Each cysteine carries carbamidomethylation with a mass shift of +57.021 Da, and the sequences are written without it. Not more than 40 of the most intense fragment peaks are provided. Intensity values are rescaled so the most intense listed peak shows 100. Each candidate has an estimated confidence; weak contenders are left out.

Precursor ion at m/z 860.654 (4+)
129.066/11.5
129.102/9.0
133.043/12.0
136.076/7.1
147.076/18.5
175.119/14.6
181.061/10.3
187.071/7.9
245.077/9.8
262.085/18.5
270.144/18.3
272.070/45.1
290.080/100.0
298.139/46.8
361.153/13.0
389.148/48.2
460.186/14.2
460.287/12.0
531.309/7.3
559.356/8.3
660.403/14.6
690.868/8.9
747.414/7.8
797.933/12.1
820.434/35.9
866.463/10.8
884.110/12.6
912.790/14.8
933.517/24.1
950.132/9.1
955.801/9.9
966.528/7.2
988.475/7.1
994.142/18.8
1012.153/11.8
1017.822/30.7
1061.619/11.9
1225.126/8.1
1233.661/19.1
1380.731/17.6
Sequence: (fo)-TCVADESAENCDKSLHTLFGDKLCTVATLR
Chance of being right: 90%
Mods: formylation on the N-terminus
Monoisotopic mass: 3438.5854 Da
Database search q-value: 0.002
Neutral mass: 3438.587 Da
Assignments:
- 133.043: imm(C(cam))
- 175.119: y1
- 187.071: int. AD
- 245.077: int. DE
- 262.085: a2
- 272.070: b2-H2O
- 290.080: b2
- 361.153: a3
- 389.148: b3
- 460.186: b4
- 460.287: y4
- 531.309: y9²⁺
- 559.356: y5
- 660.403: y6
- 690.868: y12²⁺
- 747.414: y13²⁺
- 797.933: y14²⁺
- 820.434: y7
- 866.463: y15²⁺
- 912.790: y24³⁺
- 933.517: y8
- 955.801: y25³⁺
- 966.528: y17²⁺
- 994.142: y26³⁺
- 1017.822: y27³⁺
- 1061.619: y9
- 1225.126: y21²⁺
- 1233.661: y11
- 1380.731: y12

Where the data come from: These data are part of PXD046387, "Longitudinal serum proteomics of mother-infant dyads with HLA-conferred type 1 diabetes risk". The sample originates from Homo sapiens. Serum diluted in 8 M urea, reduced (DTT), alkylated (IAA), trypsin digested, SepPak desalted; 500 ng on EASY-nLC 1200 with 40 cm C18 column, Q Exactive HF, data-dependent top-15 HCD. Experimental condition: material: serum; clinical group: HLA-conferred type 1 diabetes risk; time: time of delivery. Digestion: trypsin. MS2 spectra: HCD, acquired on Q Exactive HF.